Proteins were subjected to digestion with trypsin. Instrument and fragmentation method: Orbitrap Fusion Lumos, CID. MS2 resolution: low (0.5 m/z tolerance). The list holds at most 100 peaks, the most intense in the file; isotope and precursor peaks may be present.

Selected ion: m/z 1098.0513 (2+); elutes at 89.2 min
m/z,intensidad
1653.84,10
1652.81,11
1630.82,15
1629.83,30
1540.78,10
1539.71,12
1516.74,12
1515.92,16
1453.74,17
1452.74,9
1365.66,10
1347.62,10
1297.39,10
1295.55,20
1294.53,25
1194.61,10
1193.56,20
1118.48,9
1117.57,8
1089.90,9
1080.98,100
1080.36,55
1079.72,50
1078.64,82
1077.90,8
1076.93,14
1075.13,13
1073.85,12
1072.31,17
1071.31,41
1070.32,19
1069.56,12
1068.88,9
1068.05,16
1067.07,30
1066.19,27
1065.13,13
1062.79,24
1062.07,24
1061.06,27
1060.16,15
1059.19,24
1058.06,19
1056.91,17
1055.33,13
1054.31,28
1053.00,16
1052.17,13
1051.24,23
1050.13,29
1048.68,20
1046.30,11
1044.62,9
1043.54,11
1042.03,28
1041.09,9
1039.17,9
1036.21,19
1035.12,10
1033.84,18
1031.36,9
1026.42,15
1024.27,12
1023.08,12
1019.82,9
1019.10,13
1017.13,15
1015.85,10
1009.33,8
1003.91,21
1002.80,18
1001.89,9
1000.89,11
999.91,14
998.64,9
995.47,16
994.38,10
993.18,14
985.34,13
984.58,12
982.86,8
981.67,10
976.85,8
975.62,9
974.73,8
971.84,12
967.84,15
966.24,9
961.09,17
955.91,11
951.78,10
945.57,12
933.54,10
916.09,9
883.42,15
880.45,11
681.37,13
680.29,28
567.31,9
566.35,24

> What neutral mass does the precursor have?
Mass (neutral) 2194.088 Da, computed as (m/z − 1.00728) × 2.

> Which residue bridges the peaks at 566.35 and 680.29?
Here the gap is 113.94, a match for asparagine (N) with its residue mass of 114.04.

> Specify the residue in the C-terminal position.
The residue is arginine (R).

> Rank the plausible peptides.
1. DGGTVILSSATDPTSLNPFFR 99%

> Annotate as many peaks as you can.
{"566.35": "y4", "567.31": "y4 iso1", "680.29": "y5", "681.37": "y5 iso1", "880.45": "y7", "883.42": "b10-H2O or y16++", "981.67": "y8", "984.58": "b11-H2O", "1078.64": "y9", "1079.72": "y9 iso1", "1117.57": "b12", "1193.56": "y10", "1194.61": "y10 iso1", "1294.53": "y11", "1295.55": "y11 iso1", "1365.66": "y12", "1452.74": "y13", "1539.71": "y14", "1540.78": "y14 iso1", "1629.83": "b17", "1630.82": "b17 iso1", "1652.81": "y15", "1653.84": "y15 iso1"}

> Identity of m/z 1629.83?
The peak at m/z 1629.83 comes from b17, that is, the first 17 residues (DGGTVILSSATDPTSLN), charge 1+.

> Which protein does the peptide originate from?
Putative oligopeptide ABC transporter oligopeptide-binding protein (appA, A0A4U9R3V3, Hathewaya histolytica), residues 45 to 65.

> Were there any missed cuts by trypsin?
Zero missed sites.